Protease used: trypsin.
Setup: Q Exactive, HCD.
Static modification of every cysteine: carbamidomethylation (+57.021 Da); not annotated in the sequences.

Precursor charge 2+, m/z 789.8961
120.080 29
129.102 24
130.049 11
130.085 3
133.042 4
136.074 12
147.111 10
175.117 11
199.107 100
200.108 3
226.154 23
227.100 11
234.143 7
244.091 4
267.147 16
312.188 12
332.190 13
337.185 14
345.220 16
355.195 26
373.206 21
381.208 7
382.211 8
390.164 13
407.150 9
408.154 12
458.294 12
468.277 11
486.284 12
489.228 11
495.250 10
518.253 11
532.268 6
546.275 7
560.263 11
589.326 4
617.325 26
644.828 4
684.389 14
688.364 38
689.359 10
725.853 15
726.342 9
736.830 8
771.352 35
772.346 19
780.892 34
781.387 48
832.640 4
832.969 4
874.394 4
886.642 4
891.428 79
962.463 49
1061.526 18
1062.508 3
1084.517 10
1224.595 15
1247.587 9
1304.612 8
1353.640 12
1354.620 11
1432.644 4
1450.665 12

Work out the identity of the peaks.
- 129.102: y1-H2O
- 130.085: y1-NH3
- 136.074: imm Y
- 147.111: y1
- 199.107: PE-CO internal
- 200.108: PE-CO internal M+1
- 226.154: b2
- 227.100: PE internal
- 332.190: y3
- 337.185: b3-H2O
- 355.195: b3
- 390.164: PEY internal
- 489.228: PEYV internal
- 495.250: y4
- 518.253: b4
- 560.263: PEYVA internal
- 617.325: b5
- 688.364: b6
- 725.853: y14++
- 780.892: precursor-H2O++
- 781.387: precursor-NH3++
- 874.394: y9-NH3
- 891.428: y9
- 962.463: y10
- 1061.526: y11
- 1084.517: b11
- 1224.595: y12
- 1247.587: b12
- 1304.612: b13
- 1353.640: y13
- 1450.665: y14

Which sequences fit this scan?
1) KPEYVAPGGNAYGQK, probability 99%